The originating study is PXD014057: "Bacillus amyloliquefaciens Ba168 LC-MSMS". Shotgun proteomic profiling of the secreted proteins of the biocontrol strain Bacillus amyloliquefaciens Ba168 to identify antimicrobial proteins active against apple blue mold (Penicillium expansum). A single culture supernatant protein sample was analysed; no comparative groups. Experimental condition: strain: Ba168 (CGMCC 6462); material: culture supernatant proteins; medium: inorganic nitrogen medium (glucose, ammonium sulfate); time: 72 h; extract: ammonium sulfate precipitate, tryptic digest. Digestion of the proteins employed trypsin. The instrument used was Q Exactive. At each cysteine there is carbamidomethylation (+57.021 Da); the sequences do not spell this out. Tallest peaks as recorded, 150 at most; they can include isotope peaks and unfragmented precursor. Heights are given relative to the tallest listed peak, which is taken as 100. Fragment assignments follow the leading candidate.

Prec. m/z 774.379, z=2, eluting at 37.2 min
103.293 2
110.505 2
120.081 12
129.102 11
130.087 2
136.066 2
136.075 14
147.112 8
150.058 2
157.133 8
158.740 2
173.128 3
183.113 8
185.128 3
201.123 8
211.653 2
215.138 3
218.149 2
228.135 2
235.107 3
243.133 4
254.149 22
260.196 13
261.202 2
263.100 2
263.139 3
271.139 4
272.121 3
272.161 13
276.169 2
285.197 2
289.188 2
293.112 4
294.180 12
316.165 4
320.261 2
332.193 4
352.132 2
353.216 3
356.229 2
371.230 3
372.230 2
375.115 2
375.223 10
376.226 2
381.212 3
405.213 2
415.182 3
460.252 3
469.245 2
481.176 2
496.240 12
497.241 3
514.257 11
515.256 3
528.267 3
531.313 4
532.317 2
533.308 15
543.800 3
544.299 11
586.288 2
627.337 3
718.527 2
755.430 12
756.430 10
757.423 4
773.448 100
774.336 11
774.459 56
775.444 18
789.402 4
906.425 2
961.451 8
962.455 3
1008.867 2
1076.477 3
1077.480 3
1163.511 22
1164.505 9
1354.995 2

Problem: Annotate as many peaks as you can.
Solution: y1 (147.11), y2 (218.15), y3 (332.19), y4 (460.25), y7 (789.40), y9 (961.45), y10 (1076.48), y11 (1163.51), b2 (201.12), b3 (272.16), y1-H2O (129.10), y1-NH3 (130.09), b2-H2O (183.11), b3-H2O (254.15), a2 (173.13), internal SDGD (375.12), y9 isotope (962.46), y10 isotope (1077.48), y11 isotope (1164.51)

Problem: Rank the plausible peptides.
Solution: LSAISDGDTDIQNAK
Assignment confidence: very strong, 99%